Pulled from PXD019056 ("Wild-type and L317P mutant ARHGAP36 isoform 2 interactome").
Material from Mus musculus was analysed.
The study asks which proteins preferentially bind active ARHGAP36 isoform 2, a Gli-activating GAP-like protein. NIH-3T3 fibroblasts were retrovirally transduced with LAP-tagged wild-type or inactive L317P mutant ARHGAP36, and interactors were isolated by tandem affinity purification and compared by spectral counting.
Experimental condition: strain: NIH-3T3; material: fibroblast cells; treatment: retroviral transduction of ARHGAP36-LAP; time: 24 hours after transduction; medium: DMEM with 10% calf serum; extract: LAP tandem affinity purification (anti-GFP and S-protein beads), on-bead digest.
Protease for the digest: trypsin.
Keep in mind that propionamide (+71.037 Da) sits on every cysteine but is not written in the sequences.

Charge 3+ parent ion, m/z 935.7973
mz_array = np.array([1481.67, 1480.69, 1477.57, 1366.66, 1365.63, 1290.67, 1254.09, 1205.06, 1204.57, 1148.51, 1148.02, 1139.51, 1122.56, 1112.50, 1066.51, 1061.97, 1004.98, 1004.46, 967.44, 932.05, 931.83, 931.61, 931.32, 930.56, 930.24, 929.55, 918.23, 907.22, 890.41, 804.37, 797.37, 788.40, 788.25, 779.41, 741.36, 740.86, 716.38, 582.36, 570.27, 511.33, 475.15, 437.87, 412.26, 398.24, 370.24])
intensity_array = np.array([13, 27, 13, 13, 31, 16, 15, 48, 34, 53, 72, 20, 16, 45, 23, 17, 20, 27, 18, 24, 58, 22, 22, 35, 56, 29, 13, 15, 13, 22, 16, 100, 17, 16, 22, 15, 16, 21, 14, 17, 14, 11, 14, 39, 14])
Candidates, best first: {"VAQVLATDLDEGLN[Deamidated]GEIVYSFGSHNR": 0.95}
Modified residues: deamidation on N14
Calculated mass: 2804.3617 Da
Precursor mass error: +3.0 ppm
Matched intensity: 45%
Backbone bonds with an ion: 14 of 25
Source protein: Protocadherin gamma-C3 (Pcdhgc3, Q91XX1)
Protein positions: 263-288
Taxon: Mus musculus
Residues whose order the peaks leave open: V1-Q3, L9-D10, E11-G12, G15-I17, S20-F21, G22-R26
What each peak is:
- y21++, 1148.02
- y20++, 1112.50
- b4, 398.24
- y22++, 1204.57
- y12, 1365.63
- y18++, 1004.46
- y13, 1480.69
- y9, 1066.51
- y13++ isotope, 741.36
- y7, 804.37
- b6, 582.36
- y21-NH3++, 1139.51
- y8, 967.44
- y19++, 1061.97
- b5, 511.33
- y14++, 797.37
- y13++, 740.86
- y23++, 1254.09
- a4, 370.24
- AQVL internal, 412.26
- y5, 570.27
- y16++, 890.41